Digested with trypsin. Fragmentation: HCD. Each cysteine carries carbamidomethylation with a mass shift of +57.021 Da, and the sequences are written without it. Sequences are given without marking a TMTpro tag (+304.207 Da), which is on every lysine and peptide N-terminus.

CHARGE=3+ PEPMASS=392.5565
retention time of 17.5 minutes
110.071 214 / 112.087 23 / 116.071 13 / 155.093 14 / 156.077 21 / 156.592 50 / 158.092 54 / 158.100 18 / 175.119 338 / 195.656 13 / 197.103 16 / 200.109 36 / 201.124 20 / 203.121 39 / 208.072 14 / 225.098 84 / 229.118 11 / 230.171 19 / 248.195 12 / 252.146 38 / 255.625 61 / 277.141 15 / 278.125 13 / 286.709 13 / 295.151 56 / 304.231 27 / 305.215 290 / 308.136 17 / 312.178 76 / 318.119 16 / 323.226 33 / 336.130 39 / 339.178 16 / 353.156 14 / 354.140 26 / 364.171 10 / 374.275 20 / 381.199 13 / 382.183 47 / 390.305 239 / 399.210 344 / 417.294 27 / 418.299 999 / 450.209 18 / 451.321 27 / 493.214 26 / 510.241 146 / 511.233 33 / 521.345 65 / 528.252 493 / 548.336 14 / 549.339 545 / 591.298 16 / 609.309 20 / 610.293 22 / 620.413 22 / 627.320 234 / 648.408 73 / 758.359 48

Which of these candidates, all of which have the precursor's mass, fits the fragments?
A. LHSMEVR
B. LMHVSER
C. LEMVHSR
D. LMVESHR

Answer: D

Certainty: near certain
Marked peaks:
110.071  Imm-H
112.087  Imm-R-NH3
156.592  y2 2+
158.092  y1-NH3
175.119  y1
197.103  int. SH-CO
200.109  y3 2+
201.124  int. VE-CO
225.098  int. SH
229.118  int. VE
255.625  y4-H2O 2+
295.151  y2-NH3
305.215  tag ion
312.178  y2
336.130  int. ESH-H2O
354.140  int. ESH
381.199  y3-H2O
382.183  y3-NH3
390.305  a1
399.210  y3
418.299  b1
510.241  y4-H2O
521.345  a2
528.252  y4
549.339  b2
609.309  y5-H2O
610.293  y5-NH3
620.413  a3
627.320  y5
648.408  b3
758.359  y6